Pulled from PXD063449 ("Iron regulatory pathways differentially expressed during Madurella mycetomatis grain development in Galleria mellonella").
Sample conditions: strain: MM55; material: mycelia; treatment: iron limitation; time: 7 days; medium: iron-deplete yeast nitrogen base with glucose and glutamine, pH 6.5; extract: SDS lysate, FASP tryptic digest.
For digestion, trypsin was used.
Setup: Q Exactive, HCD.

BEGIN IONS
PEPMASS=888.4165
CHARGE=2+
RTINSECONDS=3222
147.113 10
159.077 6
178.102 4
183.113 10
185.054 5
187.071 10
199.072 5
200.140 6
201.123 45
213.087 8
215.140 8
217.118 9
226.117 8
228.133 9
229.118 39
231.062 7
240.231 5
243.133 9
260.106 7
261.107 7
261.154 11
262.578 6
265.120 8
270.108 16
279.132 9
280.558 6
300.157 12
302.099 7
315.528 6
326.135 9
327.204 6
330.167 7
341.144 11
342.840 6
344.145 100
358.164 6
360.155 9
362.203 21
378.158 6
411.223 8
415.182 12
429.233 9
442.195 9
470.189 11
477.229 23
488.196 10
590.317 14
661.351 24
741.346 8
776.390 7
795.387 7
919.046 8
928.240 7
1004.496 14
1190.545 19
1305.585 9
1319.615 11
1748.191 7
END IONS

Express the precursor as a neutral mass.
That works out to 1774.818 Da: (m/z − 1.00728) × 2.

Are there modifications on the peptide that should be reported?
No modification to report.

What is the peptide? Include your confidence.
- LDDLEGEDLDALDTNK 0.99

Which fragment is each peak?
344.15 -> b3; 201.12 -> a2; 229.12 -> b2; 661.35 -> y6; 477.23 -> y4; 362.20 -> y3; 1190.55 -> y11; 1004.50 -> y9; 590.32 -> y5; 415.18 -> int. DLEG; 300.16 -> int. LEG; 261.15 -> y2; 1319.62 -> y12; 187.07 -> int. EG; 147.11 -> y1; 326.14 -> b3-H2O; 243.13 -> int. LE; 215.14 -> int. LE-CO; 776.39 -> y7; 330.17 -> int. LDT; 231.06 -> int. DD; 302.10 -> int. GED; 358.16 -> int. DLE; 159.08 -> int. EG-CO

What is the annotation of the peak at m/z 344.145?
The peak at m/z 344.145 comes from b3, that is, the first 3 residues (LDD), charge 1+.

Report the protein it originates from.
Eukaryotic translation initiation factor 3 subunit A (TIF32, A0A175VX97), residues 710 to 725.

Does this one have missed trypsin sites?
No, none.

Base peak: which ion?
What appears at m/z 344.145 is b3, namely the first 3 residues (LDD), charge 1+.